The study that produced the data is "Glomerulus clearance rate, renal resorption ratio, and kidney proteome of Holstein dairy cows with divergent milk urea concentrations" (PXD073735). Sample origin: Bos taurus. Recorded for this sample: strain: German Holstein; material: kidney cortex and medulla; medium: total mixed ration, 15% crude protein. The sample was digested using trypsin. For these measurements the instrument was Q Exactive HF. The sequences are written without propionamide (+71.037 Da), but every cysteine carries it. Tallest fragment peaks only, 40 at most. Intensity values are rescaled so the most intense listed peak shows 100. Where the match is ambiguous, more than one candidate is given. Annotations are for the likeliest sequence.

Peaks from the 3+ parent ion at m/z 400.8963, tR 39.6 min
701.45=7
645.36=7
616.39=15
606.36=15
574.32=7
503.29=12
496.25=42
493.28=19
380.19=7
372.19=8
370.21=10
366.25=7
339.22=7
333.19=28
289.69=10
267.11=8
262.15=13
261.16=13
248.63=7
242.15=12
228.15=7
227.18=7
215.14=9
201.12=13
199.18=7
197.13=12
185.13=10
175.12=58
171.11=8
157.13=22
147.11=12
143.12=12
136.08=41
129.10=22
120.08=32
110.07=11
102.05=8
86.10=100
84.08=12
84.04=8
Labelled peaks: 175.12 (y1 +R); 262.15 (y2 +S); 333.19 (y3 +A); 496.25 (y4 +Y); 248.63 (y4^2); 227.18 (b2 +LL); 493.28 (b4 +HE); 606.36 (b5 +L); 199.18 (a2); 267.11 (HE internal); 380.19 (LHE internal); 84.04 (imm. E-H2O); 86.10 (imm. L/I); 102.05 (imm. E); 110.07 (imm. H); 136.08 (imm. Y)
Top hit: LLHELVYASR, probability 0.99
Calculated monoisotopic mass: 1199.6663 Da
Precursor error: +0.7 ppm
Intensity explained: 57%
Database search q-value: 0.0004
Protein match: Trafficking protein particle complex subunit 9 (TRAPPC9, Q32PH0)
Stretches of unproven order: H3-E4